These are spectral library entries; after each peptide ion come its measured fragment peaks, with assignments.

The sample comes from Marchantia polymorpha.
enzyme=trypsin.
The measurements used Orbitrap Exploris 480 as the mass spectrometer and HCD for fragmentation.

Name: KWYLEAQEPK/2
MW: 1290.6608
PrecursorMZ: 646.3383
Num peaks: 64
120.081 112
129.102 999 y1-H2O
130.086 119 y1-NH3
131.070 70
136.075 119 immonium Y
139.086 75
147.112 379 y1
157.061 111
159.091 266 immonium W
161.092 114
170.060 105
171.076 60
175.071 105
175.118 105
183.149 192
187.144 280
189.087 72
201.087 64
203.066 343
211.144 116
212.103 265
215.139 148
217.082 73
226.155 101 y2-H2O
233.128 64
243.133 72
244.165 613 y2
258.108 92
270.159 113
283.139 85
286.103 398
298.155 217 b2-NH3
304.113 412
315.182 82 b2
329.145 95 internal-EAQ
331.174 60
350.150 76
355.197 157 y3-H2O
357.249 992
359.170 91
371.190 128
389.209 84
399.186 62
435.148 123
458.186 73 internal-EAQE
478.242 74 b3
572.305 137 y5
628.307 68
630.380 115
644.373 70
697.434 69
698.437 77
701.345 192 y6
715.409 103
716.411 156
734.332 89
745.407 420
814.423 252 y7
856.436 108
874.449 443
977.492 610 y8
987.535 131
1048.502 79 b8
1163.570 283 y9
Confidence in the match: confident, 99%